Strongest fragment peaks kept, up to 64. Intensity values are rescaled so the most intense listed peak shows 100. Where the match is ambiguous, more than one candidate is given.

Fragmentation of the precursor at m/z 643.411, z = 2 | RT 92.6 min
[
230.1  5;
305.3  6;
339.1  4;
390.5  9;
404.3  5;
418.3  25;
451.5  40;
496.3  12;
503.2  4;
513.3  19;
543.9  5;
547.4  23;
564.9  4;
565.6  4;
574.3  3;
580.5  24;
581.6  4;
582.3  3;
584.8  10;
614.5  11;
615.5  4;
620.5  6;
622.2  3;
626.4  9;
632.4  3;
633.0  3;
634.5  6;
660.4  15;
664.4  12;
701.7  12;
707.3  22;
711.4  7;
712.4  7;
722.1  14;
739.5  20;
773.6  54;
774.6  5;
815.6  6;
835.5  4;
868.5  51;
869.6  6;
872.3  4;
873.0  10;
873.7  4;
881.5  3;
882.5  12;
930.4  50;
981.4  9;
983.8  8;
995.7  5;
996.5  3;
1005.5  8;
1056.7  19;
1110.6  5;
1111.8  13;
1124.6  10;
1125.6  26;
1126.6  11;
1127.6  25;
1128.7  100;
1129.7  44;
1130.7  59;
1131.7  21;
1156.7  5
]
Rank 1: [TMTpro]-IEIIPLQR - almost certain, 99%
Modified residues: a TMTpro tag on the N-terminus
Monoisotopic mass: 1284.8090 Da
Bonds covered: 6 of 7
Source protein: Inositol monophosphatase 1 (Impa1, O55023)
Species: Mus musculus
Precursor neutral mass: 1284.807 Da
Termini: one end was not made by the enzyme
Matched peaks: {"418.3": "b1", "496.3": "y4-NH3", "513.3": "y4", "547.4": "b2", "626.4": "y5", "632.4": "a3", "634.5": "parent-H2O++", "660.4": "b3", "739.5": "y6", "773.6": "b4", "774.6": "b4 isotope", "868.5": "y7", "869.6": "y7 isotope", "983.8": "b6", "1111.8": "b7"}

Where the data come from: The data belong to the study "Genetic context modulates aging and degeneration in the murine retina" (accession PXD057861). The sample was taken from Mus musculus. The sample: material: retina; mixed conditions: nine mouse strains at 4, 12 and 18 months, both sexes, plus pooled carrier channel. The peptides come from proteins digested with trypsin. Fragmentation: CID; instrument: Orbitrap Eclipse. Expect fragment mass errors of up to 0.5 m/z.